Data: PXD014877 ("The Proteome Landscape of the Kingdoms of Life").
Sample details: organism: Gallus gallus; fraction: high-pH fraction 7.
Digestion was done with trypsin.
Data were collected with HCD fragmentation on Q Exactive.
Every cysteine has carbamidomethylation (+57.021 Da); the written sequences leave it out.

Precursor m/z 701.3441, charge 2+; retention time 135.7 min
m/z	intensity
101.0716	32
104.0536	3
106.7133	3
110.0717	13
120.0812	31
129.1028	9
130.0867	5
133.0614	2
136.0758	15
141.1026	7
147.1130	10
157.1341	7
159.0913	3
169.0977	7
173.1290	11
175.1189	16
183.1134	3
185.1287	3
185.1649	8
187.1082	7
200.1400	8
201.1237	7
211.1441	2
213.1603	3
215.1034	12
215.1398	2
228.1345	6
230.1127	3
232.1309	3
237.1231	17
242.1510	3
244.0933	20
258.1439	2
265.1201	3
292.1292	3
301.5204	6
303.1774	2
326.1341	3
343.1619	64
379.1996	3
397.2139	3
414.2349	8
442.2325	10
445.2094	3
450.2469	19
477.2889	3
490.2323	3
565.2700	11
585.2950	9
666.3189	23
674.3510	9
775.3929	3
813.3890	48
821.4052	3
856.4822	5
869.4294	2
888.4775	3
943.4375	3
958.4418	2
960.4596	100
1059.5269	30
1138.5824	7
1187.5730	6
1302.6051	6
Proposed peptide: VDQVFFTDFQR, probability 99%
Mods: none
Formula: C65H92N16O19
Calculated mass: 1400.6725 Da
Precursor mass error: +0.8 ppm
Explained intensity: 69%
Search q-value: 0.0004
Order taken from the database: none
What each peak is: 101.0716 = imm Q, 120.0812 = imm F, 175.1189 = y1, 187.1082 = a2, 200.1400 = internal QV-CO, 215.1034 = b2, 228.1345 = internal QV, 244.0933 = internal DQ, 303.1774 = y2, 326.1341 = b3-NH3, 343.1619 = b3, 414.2349 = a4, 442.2325 = b4, 450.2469 = y3, 490.2323 = internal DQVF, 565.2700 = y4, 585.2950 = y9-H2O++, 666.3189 = y5, 813.3890 = y6, 943.4375 = y7-NH3, 960.4596 = y7, 1059.5269 = y8, 1187.5730 = y9, 1302.6051 = y10